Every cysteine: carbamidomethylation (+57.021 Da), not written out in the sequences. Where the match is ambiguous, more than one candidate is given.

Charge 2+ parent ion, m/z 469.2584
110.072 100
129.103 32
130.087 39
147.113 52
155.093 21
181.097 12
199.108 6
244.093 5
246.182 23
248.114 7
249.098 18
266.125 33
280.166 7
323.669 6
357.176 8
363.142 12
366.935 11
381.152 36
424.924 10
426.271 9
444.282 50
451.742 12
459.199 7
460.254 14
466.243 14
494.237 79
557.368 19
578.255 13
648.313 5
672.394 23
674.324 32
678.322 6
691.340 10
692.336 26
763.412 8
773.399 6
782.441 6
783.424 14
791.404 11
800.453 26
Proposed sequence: HQDIPTVK
P(correct): 99%
Chemical formula: C41H68N12O13; Precursor mass error: -0.7 ppm; Matched intensity: 87%; Species: Homo sapiens
Peak identities: 110.072 (imm. H), 129.103 (y1-H2O), 130.087 (y1-NH3), 147.113 (y1), 181.097 (PT-H2O internal), 199.108 (PT internal), 244.093 (QD internal), 246.182 (y2), 248.114 (b2-H2O), 249.098 (b2-NH3), 266.125 (b2), 357.176 (QDI internal), 363.142 (b3-H2O), 381.152 (b3), 426.271 (y4-H2O), 444.282 (y4), 460.254 (precursor-H2O²⁺), 466.243 (a4), 494.237 (b4), 557.368 (y5), 672.394 (y6), 674.324 (b6-H2O), 692.336 (b6), 763.412 (a7), 773.399 (b7-H2O), 782.441 (y7-H2O), 783.424 (y7-NH3), 791.404 (b7), 800.453 (y7)

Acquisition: The sample was sourced from Homo sapiens. Proteins were subjected to digestion with trypsin. The peptide ions were fragmented by HCD.